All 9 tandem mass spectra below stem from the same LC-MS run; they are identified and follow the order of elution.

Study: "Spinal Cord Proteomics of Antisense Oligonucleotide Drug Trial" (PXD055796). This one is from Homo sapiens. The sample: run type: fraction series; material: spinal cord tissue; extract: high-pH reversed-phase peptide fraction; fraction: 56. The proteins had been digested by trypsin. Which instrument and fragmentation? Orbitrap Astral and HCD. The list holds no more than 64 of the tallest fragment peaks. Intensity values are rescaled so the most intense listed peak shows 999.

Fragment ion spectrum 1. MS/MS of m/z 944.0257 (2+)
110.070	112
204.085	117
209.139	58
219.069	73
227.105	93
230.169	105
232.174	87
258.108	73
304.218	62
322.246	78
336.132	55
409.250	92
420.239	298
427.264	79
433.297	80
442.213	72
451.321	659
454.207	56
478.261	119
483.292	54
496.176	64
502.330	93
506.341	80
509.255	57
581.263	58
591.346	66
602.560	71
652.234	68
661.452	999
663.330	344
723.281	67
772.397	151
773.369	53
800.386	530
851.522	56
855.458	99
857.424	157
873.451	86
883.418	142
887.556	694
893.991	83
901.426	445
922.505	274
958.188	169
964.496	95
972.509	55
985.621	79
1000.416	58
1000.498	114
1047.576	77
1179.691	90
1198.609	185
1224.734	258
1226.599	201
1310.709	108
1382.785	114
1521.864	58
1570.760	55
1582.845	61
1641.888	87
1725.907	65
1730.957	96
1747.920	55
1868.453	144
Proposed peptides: {"[TMTpro]-DQDHTVPEPLK[TMTpro]": "99%"}
Modifications: a TMTpro tag on the N-terminus and a TMTpro tag on K11
Backbone bonds with an ion: 7 of 10
Peak identities:
110.07	Imm-H
420.24	b1
442.21	b5-H2O²⁺
451.32	y1
661.45	y3
663.33	b3
772.40	a4
800.39	b4
883.42	b5-H2O
887.56	y5
901.43	b5
972.51	a6
1000.50	b6
1198.61	a8
1224.73	y8
1226.60	b8

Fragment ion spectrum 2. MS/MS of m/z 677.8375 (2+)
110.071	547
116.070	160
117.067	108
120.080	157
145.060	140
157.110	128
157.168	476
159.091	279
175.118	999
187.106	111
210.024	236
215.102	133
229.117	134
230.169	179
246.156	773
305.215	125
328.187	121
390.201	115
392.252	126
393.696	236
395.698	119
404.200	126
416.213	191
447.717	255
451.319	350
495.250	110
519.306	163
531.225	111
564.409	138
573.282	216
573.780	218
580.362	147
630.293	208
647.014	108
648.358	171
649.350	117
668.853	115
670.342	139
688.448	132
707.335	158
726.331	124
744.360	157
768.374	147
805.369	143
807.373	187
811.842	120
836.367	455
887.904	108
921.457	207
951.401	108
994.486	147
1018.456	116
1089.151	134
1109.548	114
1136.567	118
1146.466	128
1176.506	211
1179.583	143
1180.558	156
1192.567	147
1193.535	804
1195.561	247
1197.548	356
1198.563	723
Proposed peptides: {"[TMTpro]-VDESC[Carbamidomethyl]VWR": "95%"}
Modifications: a TMTpro tag on the N-terminus and carbamidomethylation on C5
Backbone bonds with an ion: 5 of 7
Peak identities:
159.09	Imm-W
175.12	y1
305.22	intact tag
519.31	b2
648.36	b3
707.34	y5
836.37	y6
951.40	y7
994.49	b6
1180.56	b7

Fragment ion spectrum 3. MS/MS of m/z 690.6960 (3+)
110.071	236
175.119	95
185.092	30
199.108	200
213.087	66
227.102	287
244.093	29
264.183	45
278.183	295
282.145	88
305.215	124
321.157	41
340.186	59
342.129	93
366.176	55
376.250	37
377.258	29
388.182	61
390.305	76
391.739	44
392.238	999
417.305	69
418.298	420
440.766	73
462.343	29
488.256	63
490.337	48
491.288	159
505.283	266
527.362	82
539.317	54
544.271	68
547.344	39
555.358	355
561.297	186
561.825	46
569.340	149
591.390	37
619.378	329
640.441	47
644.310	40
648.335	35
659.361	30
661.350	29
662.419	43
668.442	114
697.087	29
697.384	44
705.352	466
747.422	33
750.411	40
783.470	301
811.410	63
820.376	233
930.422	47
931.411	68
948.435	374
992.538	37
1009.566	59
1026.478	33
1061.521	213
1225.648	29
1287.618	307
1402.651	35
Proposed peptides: {"[TMTpro]-IHIDPEIQDGSPTTSR": "99%"}
Modifications: a TMTpro tag on the N-terminus
Backbone bonds with an ion: 12 of 15
Peak identities:
110.07	Imm-H
175.12	y1
185.09	SP internal
199.11	PT internal
213.09	DP internal
227.10	PE internal
244.09	QD internal
278.18	b2²⁺
305.22	intact tag
340.19	PEI internal
342.13	DPE internal
366.18	HID internal
390.31	a1
392.24	b4²⁺
418.30	b1
440.77	b5²⁺
505.28	b6²⁺
527.36	a2
544.27	y5-NH3
555.36	b2
561.30	y5
561.83	b7²⁺
640.44	a3
644.31	y12²⁺
648.34	y6
668.44	b3
705.35	y7
783.47	b4
820.38	y8
930.42	y9-H2O
931.41	y9-NH3
948.44	y9
1009.57	b6
1061.52	y10
1287.62	y12
1402.65	y13

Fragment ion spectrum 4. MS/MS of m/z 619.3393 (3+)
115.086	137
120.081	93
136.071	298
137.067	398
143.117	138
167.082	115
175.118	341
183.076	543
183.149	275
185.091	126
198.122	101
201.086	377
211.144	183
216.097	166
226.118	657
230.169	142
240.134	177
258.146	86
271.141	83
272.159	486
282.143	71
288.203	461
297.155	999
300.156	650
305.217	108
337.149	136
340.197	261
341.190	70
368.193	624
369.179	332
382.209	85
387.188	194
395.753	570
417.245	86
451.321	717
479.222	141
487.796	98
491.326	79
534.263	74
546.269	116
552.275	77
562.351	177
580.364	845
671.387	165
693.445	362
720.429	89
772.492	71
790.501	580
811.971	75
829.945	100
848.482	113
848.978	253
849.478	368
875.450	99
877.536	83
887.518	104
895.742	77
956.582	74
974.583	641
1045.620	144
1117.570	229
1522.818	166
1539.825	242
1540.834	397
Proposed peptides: {"[Acetyl]-SAVSQPQAAPSPLEK[TMTpro]": "99%"}
Modifications: acetylation on the N-terminus and a TMTpro tag on K15
Backbone bonds with an ion: 11 of 14
Peak identities:
167.08	PS-H2O internal
183.08	b2-H2O
183.15	PL-CO internal
185.09	PS internal
198.12	QP-CO internal
201.09	b2
211.14	PL internal
216.10	SQ internal
226.12	QP internal
240.13	AAP internal
258.15	AVS internal
271.14	QAA internal
272.16	a3
282.14	b3-H2O
297.16	PQA internal
300.16	b3
305.22	intact tag
368.19	PQAA internal
369.18	b4-H2O
387.19	b4
395.75	y4²⁺
451.32	y1
487.80	y6²⁺
552.28	PQAAPS internal
562.35	y2-H2O
580.36	y2
671.39	y10²⁺
693.45	y3
772.49	y4-H2O
790.50	y4
877.54	y5
956.58	y6-H2O
974.58	y6
1045.62	y7
1539.83	y12-NH3
1540.83	y12-NH3 M+1

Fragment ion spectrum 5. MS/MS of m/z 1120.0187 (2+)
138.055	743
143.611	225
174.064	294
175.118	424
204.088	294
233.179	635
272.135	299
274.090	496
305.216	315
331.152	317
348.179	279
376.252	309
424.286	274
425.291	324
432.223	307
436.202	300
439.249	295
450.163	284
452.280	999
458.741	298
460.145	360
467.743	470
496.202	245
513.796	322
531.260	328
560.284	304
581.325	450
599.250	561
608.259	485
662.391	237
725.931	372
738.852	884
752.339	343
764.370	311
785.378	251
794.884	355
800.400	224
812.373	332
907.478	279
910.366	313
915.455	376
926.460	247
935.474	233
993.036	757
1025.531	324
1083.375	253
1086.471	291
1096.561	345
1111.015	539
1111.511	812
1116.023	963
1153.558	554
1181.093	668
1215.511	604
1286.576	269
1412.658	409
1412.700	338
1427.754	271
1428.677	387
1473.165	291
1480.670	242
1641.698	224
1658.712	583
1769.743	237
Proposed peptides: {"[TMTpro]-FEC[Carbamidomethyl]SEEEVLSC[Carbamidomethyl]LYNR": "90%"}
Modifications: a TMTpro tag on the N-terminus, carbamidomethylation on C3 and carbamidomethylation on C11
Backbone bonds with an ion: 6 of 14
Peak identities:
175.12	y1
272.14	y2-NH3
305.22	intact tag
424.29	a1
452.28	b1
581.33	b2
812.37	y6
1086.47	b6
1111.02	prec-H2O²⁺
1111.51	prec-NH3²⁺
1153.56	y9
1215.51	b7
1480.67	y12-H2O
1641.70	y13-NH3
1658.71	y13
1769.74	y14-H2O

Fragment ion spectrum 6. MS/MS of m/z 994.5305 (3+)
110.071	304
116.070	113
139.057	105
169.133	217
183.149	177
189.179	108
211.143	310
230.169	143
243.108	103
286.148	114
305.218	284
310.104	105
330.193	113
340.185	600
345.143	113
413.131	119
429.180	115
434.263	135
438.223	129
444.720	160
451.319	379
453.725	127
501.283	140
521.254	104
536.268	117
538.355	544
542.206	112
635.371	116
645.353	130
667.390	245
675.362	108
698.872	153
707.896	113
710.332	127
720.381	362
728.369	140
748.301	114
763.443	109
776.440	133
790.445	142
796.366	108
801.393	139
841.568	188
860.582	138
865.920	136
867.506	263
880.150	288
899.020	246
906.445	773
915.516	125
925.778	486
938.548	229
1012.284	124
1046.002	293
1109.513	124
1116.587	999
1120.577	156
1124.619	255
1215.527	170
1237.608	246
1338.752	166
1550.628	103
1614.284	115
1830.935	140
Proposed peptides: {"[TMTpro]-EGATGADPLPLETSAESLALSESK[TMTpro]": "90%"}
Modifications: a TMTpro tag on the N-terminus and a TMTpro tag on K24
Backbone bonds with an ion: 10 of 23
Peak identities:
340.19	PLE internal
345.14	TGAD internal
434.26	b1
451.32	y1
538.36	y2
645.35	b4-H2O
667.39	y3
720.38	b5
867.51	y5
906.45	b7
938.55	y6
1116.59	b9
1338.75	y10

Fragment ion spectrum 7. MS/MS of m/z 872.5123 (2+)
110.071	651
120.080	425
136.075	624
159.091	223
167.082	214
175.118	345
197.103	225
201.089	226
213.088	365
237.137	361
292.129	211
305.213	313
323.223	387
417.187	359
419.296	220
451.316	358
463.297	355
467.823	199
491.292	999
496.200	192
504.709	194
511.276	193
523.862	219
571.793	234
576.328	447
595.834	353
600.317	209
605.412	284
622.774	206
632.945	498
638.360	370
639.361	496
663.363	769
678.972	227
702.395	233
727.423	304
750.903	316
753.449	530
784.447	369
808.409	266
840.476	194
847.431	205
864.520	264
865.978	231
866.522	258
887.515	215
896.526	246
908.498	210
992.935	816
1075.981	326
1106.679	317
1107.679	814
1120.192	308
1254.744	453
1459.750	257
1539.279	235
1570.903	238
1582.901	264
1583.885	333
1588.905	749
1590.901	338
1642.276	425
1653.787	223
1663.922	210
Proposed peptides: {"[TMTpro]-WFPLLGAPAGAALR": "90%"}
Modifications: a TMTpro tag on the N-terminus
Backbone bonds with an ion: 4 of 13
Peak identities:
120.08	Imm-F
159.09	Imm-W
175.12	y1
305.21	intact tag
463.30	a1
491.29	b1
638.36	b2
896.53	y10

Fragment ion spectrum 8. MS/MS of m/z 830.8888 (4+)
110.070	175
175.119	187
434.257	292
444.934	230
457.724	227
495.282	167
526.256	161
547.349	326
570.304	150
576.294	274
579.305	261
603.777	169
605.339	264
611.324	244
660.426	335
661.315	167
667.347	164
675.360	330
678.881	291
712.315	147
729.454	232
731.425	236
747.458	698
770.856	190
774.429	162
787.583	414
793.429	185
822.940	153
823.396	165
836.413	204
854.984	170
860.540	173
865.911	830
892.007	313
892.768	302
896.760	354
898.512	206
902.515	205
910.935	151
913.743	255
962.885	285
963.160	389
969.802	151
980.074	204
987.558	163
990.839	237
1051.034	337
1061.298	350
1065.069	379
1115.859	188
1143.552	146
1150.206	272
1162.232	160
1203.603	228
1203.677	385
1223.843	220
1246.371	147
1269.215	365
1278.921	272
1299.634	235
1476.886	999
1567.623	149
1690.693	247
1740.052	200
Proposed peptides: {"[TMTpro]-ELISLVEDVSSNYDGC[Carbamidomethyl]C[Carbamidomethyl]EGDVVQC[Carbamidomethyl]IR": "90%"}
Modifications: a TMTpro tag on the N-terminus, carbamidomethylation on C16, carbamidomethylation on C17 and carbamidomethylation on C24
Backbone bonds with an ion: 10 of 25
Peak identities:
175.12	y1
434.26	b1
576.29	y4
660.43	b3
675.36	y5
747.46	b4
774.43	y6
860.54	b5
1203.68	b8
1567.62	y13

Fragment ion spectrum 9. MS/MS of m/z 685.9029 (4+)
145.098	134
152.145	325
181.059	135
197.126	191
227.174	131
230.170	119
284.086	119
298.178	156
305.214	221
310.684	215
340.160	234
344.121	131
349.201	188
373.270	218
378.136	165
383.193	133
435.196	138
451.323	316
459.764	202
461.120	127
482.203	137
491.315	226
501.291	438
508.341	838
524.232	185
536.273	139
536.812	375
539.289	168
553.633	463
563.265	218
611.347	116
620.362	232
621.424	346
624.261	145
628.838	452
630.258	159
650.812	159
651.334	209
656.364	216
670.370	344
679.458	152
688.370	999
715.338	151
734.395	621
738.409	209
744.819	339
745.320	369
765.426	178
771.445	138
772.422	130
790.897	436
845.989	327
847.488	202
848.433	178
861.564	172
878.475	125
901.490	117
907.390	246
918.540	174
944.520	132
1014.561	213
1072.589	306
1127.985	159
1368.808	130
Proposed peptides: {"[TMTpro]-SVENLATATTTLTSLAQLLGK[TMTpro]": "90%"}
Modifications: a TMTpro tag on the N-terminus and a TMTpro tag on K21
Backbone bonds with an ion: 7 of 20
Peak identities:
305.21	intact tag
451.32	y1
491.32	b2
508.34	y2
620.36	b3
621.42	y3
734.40	b4
847.49	b5
901.49	b6-NH3
1072.59	b8-H2O